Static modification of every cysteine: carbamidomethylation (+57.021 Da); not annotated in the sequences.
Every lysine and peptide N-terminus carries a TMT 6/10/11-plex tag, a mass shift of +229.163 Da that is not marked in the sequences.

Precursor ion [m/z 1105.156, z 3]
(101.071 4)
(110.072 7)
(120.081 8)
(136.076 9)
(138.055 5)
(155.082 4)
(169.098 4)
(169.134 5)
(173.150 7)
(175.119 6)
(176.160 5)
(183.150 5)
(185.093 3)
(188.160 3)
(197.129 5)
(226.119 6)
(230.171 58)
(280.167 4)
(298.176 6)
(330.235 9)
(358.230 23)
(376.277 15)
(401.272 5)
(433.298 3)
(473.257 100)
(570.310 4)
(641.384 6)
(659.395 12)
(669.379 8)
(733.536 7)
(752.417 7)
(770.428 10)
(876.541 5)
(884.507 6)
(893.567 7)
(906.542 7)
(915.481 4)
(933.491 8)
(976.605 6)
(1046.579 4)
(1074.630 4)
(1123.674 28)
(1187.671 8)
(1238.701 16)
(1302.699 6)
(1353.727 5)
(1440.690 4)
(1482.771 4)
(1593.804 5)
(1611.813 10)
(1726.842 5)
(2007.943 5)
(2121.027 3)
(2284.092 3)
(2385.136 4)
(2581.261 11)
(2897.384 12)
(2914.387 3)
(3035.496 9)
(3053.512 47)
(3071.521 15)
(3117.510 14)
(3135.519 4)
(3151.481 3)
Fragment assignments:
y1 +K 376.277
y2 +K 733.536
y3 +C 893.567
y5 +FM(+15.99) 1187.671
y6 +D 1302.699
b1 +Q 358.230
b2 +D 473.257
b3 +P 570.310
b4 +V 669.379
b5 +T 770.428
b6 +Y 933.491
b7 +I 1046.579
y3-NH3 876.541
y4-CH4SO 976.605
y5-CH4SO 1123.674
y6-CH4SO 1238.701
y7-CH4SO 1353.727
y8-CH4SO 1482.771
y9-CH4SO 1611.813
y10-CH4SO 1726.842
b5-H2O 752.417
b6-H2O 915.481
a1 330.235
a4 641.384
internal-PVT-H2O 280.167
internal-PVT 298.176
immonium Q 101.071
immonium F 120.081
immonium Y 136.076
tag ion 230.171
Peptide: QDPVTYIS(+79.97)ET(+79.97)DEEDDFM(+15.99)CKK, high, 99%
Mods: phosphorylation on S8, phosphorylation on T10 and oxidation on M17
Molecular formula: C127[13C]12H218N27[15N]3O54P2S2
Theoretical neutral mass: 3312.4465 Da
Explained intensity: 62%
Bond coverage: 12 of 19
Protein: Replication factor C subunit 1 (RFC1, P35251)
Location: 101-120
Neutral mass: 3312.446 Da

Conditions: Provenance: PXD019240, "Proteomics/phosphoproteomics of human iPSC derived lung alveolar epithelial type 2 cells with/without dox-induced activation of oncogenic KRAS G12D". Source organism: Homo sapiens. Conditions of this sample: strain: iPSC line with NKX2-1 GFP and SFTPC tdTomato reporters; material: iPSC-derived alveolar epithelial type 2 cells; genotype: doxycycline-inducible KRAS G12D in AAVS1; extract: phosphopeptide enrichment; tmt mix: doxycycline vs vehicle. Peptides were produced with trypsin as the protease. The instrument in this experiment was Q Exactive HF-X. Multiply charged fragments may be listed at their singly charged m/z, since the data were charge-deconvoluted.